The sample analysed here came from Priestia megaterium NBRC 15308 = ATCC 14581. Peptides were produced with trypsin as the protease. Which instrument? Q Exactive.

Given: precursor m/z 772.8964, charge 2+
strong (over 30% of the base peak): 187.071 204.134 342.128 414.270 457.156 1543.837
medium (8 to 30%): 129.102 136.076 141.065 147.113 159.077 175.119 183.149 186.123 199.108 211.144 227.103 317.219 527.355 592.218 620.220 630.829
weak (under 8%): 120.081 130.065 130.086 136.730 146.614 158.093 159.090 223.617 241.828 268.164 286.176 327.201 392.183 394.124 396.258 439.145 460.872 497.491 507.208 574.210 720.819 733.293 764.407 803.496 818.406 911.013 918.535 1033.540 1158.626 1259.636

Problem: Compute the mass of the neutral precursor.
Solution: The neutral mass is 1543.778 Da, from (m/z − 1.00728) × 2.

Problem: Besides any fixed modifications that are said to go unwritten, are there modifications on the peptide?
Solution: Modifications to report: none.

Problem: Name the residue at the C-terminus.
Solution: Lysine (K).

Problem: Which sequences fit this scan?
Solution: GEVPEDDYILPIGK
Match probability: 99%

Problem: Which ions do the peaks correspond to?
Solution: y1-H2O = 129.102, y1-NH3 = 130.086, Y immonium = 136.076, y1 = 147.113, a2 = 159.077, int. LP-CO = 183.149, y2-H2O = 186.123, b2 = 187.071, int. PE-CO = 199.108, y2 = 204.134, int. LP = 211.144, int. PE = 227.103, int. PIG = 268.164, y3 = 317.219, int. PED = 342.128, int. DYI = 392.183, int. DDY = 394.124, y4-H2O = 396.258, y4 = 414.270, int. PEDD = 457.156, int. DDYI = 507.208, y5 = 527.355, int. PEDDY = 620.220, y7 = 803.496, y8 = 918.535, y9 = 1033.540, y11 = 1259.636